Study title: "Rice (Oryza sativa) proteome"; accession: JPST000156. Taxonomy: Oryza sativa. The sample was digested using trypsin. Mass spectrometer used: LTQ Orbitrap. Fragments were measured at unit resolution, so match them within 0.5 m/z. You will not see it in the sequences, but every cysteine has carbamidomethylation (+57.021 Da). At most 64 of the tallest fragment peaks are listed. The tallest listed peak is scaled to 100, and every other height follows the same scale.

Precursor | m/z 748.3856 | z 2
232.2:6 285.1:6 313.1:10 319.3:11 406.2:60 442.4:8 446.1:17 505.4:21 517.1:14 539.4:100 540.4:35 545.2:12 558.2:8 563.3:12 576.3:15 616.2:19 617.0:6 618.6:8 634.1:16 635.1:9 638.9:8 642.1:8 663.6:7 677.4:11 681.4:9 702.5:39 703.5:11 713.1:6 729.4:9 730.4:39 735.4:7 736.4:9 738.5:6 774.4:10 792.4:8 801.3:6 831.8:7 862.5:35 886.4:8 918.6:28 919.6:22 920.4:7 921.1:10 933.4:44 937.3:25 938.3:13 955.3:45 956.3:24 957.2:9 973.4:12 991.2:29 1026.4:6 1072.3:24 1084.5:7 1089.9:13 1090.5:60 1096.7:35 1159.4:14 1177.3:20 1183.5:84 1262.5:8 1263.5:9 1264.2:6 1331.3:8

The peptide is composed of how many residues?
Its length is 15 residues.

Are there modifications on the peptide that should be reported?
Negative.

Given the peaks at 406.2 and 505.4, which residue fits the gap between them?
The difference is 99.2, which corresponds to valine (V), residue mass 99.1.

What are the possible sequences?
AAAVSYADELVSTAK
Assignment confidence: near certain, 99%

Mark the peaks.
y11 1183.5
y4 406.2
b11 1090.5
y9 933.4
y10 1096.7
y8 862.5
b10 991.2
b11-H2O 1072.3
y5 505.4
b12 1177.3
b7-H2O 616.2
b12-H2O 1159.4
b6-H2O 545.2
b6 563.3
b10-H2O 973.4
y3 319.3
y13++ 677.4
b4 313.1
y7-H2O 729.4
y12++ 642.1
a4 285.1
y14++ 713.1